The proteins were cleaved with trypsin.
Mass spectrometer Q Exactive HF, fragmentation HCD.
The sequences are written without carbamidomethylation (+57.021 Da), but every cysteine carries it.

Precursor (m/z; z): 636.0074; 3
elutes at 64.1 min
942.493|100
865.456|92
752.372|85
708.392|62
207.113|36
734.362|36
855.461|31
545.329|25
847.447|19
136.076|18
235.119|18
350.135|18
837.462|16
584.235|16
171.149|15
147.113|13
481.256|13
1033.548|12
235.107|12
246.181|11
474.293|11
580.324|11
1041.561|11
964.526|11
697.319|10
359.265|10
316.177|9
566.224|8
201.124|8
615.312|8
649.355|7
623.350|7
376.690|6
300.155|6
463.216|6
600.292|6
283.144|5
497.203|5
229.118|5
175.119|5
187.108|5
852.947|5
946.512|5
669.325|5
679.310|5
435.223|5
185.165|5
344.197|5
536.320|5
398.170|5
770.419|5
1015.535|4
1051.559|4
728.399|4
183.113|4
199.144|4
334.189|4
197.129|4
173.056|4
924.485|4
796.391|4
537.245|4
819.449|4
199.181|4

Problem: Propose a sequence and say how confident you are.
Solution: HPVFVGDLVSFYADIVK
Estimated confidence: almost certain

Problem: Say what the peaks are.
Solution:
147.113  y1
246.181  y2
359.265  y3
474.293  y4
545.329  y5
708.392  y6
855.461  y7
942.493  y8
1041.561  y9
235.119  b2
334.189  b3
481.256  b4
580.324  b5
752.372  b7
376.690  b7++
865.456  b8
964.526  b9
1051.559  b10
924.485  y8-H2O
316.177  b3-H2O
734.362  b7-H2O
847.447  b8-H2O
946.512  b9-H2O
1033.548  b10-H2O
837.462  a8
173.056  internal GD
187.108  internal VS
197.129  internal PV
201.124  internal DL-CO
207.113  internal SF-CO
229.118  internal DL
235.107  internal SF
300.155  internal ADI
344.197  internal PVF
350.135  internal YAD
398.170  internal SFY
463.216  internal YADI
497.203  internal FYAD
615.312  internal PVFVGD
136.076  imm Y

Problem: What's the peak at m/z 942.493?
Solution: m/z 942.493 is assigned as y8, that is, the last 8 residues (SFYADIVK), charge 1+.

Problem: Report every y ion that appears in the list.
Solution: y1, y2, y3, y4, y5, y6, y7, y8 and y9.

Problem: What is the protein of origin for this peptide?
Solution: Acyl-CoA thioesterase (E6A55_02350, A0AAE6DES9), residues 70 to 86; number of other genes with the same peptide: 1.